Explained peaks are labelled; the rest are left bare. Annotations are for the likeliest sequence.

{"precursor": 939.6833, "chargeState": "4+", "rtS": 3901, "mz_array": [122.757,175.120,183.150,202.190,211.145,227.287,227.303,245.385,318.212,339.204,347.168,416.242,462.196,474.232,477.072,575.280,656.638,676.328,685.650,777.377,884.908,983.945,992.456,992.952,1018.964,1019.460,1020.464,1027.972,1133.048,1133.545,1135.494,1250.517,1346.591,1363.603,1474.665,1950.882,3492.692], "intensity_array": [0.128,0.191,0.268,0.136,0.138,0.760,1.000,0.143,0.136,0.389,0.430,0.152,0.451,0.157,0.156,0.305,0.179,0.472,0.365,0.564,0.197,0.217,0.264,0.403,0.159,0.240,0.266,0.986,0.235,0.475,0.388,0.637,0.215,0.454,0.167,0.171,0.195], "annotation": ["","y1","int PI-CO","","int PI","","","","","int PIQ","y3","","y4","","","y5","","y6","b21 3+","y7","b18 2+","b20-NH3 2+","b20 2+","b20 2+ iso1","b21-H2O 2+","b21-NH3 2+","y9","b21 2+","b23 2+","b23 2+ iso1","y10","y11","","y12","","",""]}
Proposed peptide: KKPATTGDGPGIDDDNDATNAPIQIDDDQTTIDGDR (prob. 0.90)
Intensity explained: 70%
Bonds covered: 14 of 35
Order not fixed by the main ion series: K1-A18, T19-N20, P22-I23, D28-Q29, G34-D35

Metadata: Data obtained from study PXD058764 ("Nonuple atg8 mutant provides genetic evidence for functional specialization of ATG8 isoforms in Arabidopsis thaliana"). Material from Arabidopsis thaliana was analysed. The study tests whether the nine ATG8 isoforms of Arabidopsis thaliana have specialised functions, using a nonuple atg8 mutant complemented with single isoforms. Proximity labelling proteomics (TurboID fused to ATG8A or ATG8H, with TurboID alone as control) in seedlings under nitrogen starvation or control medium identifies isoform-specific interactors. Experimental condition: strain: Col-0; material: seedlings, 7-day-old; extract: streptavidin pull-down of biotinylated proteins, on-bead trypsin digest. The enzyme used for digestion was trypsin. Fragmentation was carried out by HCD, with Orbitrap Exploris 480 as the instrument.